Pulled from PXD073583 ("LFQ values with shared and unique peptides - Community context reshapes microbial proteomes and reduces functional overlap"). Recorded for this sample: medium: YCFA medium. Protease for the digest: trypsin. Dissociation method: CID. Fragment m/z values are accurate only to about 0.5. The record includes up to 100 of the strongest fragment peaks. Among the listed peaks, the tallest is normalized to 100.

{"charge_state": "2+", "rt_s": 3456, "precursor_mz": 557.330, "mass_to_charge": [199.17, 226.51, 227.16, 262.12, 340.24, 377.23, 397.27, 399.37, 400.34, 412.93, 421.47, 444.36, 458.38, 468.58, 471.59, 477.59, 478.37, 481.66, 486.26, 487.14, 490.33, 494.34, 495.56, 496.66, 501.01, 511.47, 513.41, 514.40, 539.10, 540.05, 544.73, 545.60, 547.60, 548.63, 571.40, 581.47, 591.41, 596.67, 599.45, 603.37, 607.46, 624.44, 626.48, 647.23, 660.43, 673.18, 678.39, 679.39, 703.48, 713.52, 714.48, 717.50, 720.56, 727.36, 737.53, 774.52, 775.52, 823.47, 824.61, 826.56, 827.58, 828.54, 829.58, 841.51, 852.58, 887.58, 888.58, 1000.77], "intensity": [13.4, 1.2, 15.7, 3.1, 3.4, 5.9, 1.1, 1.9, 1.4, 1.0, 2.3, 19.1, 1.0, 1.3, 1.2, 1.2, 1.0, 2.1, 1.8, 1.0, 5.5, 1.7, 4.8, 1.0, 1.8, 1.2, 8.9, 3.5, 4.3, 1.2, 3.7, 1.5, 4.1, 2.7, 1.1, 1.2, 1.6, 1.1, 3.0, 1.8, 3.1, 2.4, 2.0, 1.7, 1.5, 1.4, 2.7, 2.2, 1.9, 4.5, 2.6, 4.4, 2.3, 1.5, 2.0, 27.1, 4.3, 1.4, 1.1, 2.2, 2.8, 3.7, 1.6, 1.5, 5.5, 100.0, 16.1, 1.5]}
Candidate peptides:
1) LIIGNIIDDK: 99%
Formula: C50H88N12O16 | Calculated monoisotopic mass: 1112.6441 Da | Share of listed intensity explained: 68% | Bond coverage: 6 of 9 | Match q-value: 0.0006 | From protein: Ribosomal protein L11 methyltransferase (prmA, A0A1M5Z904) | Location: 267-276 | Organism: Butyrivibrio fibrisolvens | Precursor neutral mass: 1112.645 Da | Order not fixed by the main ion series: N5-I6, D9-K10
Ions assigned: 262.12 -> y2, 377.23 -> y3, 490.33 -> y4, 717.50 -> y6, 774.52 -> y7, 887.58 -> y8, 444.36 -> y8(2+), 227.16 -> b2, 340.24 -> b3, 624.44 -> b6, 737.53 -> b7, 852.58 -> b8, 607.46 -> b6-NH3, 720.56 -> b7-NH3, 199.17 -> a2, 775.52 -> y7 M+1, 888.58 -> y8 M+1